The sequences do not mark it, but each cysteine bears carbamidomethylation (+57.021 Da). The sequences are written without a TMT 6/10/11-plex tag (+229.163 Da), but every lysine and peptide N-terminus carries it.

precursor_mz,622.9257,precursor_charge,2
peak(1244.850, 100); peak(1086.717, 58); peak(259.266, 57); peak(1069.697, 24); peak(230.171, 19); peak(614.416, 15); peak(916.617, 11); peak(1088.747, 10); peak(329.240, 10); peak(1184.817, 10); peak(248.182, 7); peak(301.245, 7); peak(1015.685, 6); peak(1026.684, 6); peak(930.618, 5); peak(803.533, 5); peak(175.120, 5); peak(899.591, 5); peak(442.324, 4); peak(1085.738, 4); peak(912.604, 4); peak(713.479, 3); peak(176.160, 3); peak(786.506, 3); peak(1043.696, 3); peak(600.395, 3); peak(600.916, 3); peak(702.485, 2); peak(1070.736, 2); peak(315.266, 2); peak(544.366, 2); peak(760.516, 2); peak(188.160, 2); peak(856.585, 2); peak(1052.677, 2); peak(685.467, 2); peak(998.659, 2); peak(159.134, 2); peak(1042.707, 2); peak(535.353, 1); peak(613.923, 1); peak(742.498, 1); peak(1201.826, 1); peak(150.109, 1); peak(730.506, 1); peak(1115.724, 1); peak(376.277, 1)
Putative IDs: {"VITGLKR": "confident"}
Calculated monoisotopic mass: 1243.8382 Da
Error: -1.1 ppm
Backbone bonds with an ion: 6 of 6
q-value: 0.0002
Organism: Bacillus subtilis
Ion assignments:
peak(1244.850, 100) "prec"; peak(1086.717, 58) "none"; peak(259.266, 57) "none"; peak(1069.697, 24) "none"; peak(230.171, 19) "tag ion"; peak(614.416, 15) "prec-NH3(2+)"; peak(916.617, 11) "y6"; peak(1088.747, 10) "none"; peak(329.240, 10) "b1"; peak(1184.817, 10) "none"; peak(248.182, 7) "none"; peak(301.245, 7) "a1"; peak(1015.685, 6) "none"; peak(1026.684, 6) "none"; peak(930.618, 5) "none"; peak(803.533, 5) "y5"; peak(175.120, 5) "y1"; peak(899.591, 5) "y6-NH3"; peak(442.324, 4) "b2"; peak(1085.738, 4) "none"; peak(912.604, 4) "none"; peak(713.479, 3) "b5"; peak(176.160, 3) "none"; peak(786.506, 3) "y5-NH3"; peak(1043.696, 3) "none"; peak(600.395, 3) "b4"; peak(600.916, 3) "none"; peak(702.485, 2) "y4"; peak(1070.736, 2) "b6"; peak(315.266, 2) "none"; peak(544.366, 2) "none"; peak(760.516, 2) "none"; peak(188.160, 2) "none"; peak(856.585, 2) "none"; peak(1052.677, 2) "none"; peak(685.467, 2) "none"; peak(998.659, 2) "none"; peak(159.134, 2) "none"; peak(1042.707, 2) "none"; peak(535.353, 1) "none"; peak(613.923, 1) "prec-H2O(2+)"; peak(742.498, 1) "none"; peak(1201.826, 1) "none"; peak(150.109, 1) "none"; peak(730.506, 1) "none"; peak(1115.724, 1) "none"; peak(376.277, 1) "none"

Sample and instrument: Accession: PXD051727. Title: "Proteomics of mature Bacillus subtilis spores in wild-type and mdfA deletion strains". Sample organism: Bacillus subtilis PY79. Conditions of this sample: strain: PY79; material: mature spores; extract: high pH reversed-phase peptide fraction; fraction: 8. Proteolytic enzyme: trypsin. The instrument was Orbitrap Fusion.